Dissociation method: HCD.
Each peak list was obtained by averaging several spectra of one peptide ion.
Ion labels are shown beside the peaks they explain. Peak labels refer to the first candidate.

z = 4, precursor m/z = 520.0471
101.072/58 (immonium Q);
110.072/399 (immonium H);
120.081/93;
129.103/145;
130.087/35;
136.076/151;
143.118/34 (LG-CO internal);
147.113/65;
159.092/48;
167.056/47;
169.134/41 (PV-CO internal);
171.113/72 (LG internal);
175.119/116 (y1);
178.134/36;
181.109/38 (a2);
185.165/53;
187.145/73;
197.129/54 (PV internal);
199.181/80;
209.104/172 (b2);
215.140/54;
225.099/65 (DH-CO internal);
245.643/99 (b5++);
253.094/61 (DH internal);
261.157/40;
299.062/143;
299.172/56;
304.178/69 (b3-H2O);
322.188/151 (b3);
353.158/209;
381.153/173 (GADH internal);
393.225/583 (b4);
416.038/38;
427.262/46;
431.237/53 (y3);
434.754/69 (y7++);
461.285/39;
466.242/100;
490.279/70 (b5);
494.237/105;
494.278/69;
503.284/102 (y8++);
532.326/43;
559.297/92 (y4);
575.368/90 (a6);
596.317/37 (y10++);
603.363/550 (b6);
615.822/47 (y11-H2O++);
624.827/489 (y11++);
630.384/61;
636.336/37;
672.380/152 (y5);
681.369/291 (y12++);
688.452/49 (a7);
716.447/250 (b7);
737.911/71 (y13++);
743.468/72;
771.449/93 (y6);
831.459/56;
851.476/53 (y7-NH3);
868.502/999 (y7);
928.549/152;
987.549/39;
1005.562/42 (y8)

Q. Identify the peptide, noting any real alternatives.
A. HAIAPLLLGADHPVLQQQR
Confidence in the match: 99%

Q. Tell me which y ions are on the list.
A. y1, y3, y4, y5, y6, y7, y8, y10, y11, y12 and y13.

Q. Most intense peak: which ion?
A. The identity of the m/z 868.502 peak is y7: the last 7 residues (PVLQQQR), charge 1+.

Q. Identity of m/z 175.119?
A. m/z 175.119 = y1; the last residue (R), charge 1+.